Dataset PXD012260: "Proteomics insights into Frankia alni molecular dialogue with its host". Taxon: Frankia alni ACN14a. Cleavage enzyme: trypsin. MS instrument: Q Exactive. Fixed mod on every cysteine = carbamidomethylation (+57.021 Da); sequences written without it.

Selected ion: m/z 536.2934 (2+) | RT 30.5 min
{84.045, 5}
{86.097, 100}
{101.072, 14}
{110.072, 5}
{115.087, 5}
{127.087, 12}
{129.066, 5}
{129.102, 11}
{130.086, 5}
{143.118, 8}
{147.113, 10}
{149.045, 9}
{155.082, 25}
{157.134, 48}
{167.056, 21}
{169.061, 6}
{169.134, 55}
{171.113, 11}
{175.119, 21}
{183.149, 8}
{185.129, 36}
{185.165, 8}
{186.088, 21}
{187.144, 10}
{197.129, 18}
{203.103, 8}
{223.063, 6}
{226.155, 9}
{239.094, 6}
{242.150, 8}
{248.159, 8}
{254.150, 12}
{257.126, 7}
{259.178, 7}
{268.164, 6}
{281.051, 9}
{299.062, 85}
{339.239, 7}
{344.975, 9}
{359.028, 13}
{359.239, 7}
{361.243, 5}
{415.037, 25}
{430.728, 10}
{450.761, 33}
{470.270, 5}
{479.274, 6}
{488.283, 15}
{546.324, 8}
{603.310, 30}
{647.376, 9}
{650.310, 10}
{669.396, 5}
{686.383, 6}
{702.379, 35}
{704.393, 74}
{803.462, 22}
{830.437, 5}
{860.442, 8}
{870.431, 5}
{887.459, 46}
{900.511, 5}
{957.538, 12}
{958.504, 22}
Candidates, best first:
  LAGQVDELAR, 0.99
Mods: none
Precursor error: +0.2 ppm
Organism: Frankia alni
Stretches of unproven order: L8-A9
Annotated peaks: 175.119 is y1 +R, 359.239 is y3 +LA, 488.283 is y4 +E, 603.310 is y5 +D, 702.379 is y6 +V, 830.437 is y7 +Q, 887.459 is y8 +G, 958.504 is y9 +A, 185.129 is b2 +LA, 242.150 is b3 +G, 470.270 is y4-H2O, 870.431 is y8-NH3, 157.134 is a2, 257.126 is internal AGQ, 84.045 is E-H2O immonium, 86.097 is L/I immonium, 101.072 is Q immonium
Probable co-eluting peptide: IGPVGTGQLTK (2+), giving 147.113 is y1, 171.113 is b2, 248.159 is y2, 268.164 is b3, 361.243 is y3, 546.324 is y5, 647.376 is y6, 704.393 is y7, 803.462 is y8, 900.511 is y9, 957.538 is y10